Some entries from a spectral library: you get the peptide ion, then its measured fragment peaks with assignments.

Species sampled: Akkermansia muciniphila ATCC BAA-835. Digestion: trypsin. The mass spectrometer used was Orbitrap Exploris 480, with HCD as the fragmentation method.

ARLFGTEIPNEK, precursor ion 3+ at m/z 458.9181
102.055, 105 <immonium E>
120.080, 53 <immonium F>
129.102, 32 <y1-H2O+>
130.050, 20
130.086, 16 <y1-NH3+>
131.082, 13
147.113, 25 <y1+>
167.082, 11
184.107, 13 <PN-CO internal>
197.129, 21
211.119, 21 <b2-NH3+>
212.103, 81 <PN internal>
228.145, 29 <b2+>
230.656, 32
231.097, 19 <TE internal>
233.165, 12
240.135, 12
244.129, 143 <y4++>
258.145, 37 <y2-H2O+>
276.156, 83 <y2+>
300.685, 89
309.691, 32
313.153, 13
313.236, 12 <a3+>
314.682, 24 <b6-H2O++>
323.687, 18 <b6++>
341.145, 123 <PNE internal>
341.229, 20 <b3+>
355.160, 16
359.156, 30
365.205, 131
373.171, 41 <y3-NH3+>
379.203, 86 <b7-H2O++>
388.206, 13 <b7++>
390.198, 113 <y3+>
446.910, 24
452.212, 14
469.241, 36 <y4-H2O+>
470.225, 52 <y4-NH3+>
487.251, 999 <y4+>
488.244, 135
489.309, 13
517.323, 26 <a5+>
545.320, 123 <b5+>
562.344, 23
582.326, 13 <y5-H2O+>
600.335, 139 <y5+>
602.345, 43
603.336, 13
618.372, 39 <a6+>
628.355, 151 <b6-H2O+>
646.365, 113 <b6+>
688.423, 12
703.389, 12
711.369, 26 <y6-H2O+>
729.384, 66 <y6+>
730.397, 13
731.386, 40
747.414, 152 <a7+>
757.398, 174 <b7-H2O+>
775.410, 612 <b7+>
860.500, 15 <a8+>
870.483, 26 <b8-H2O+>
888.499, 16 <b8+>
Estimated confidence: secure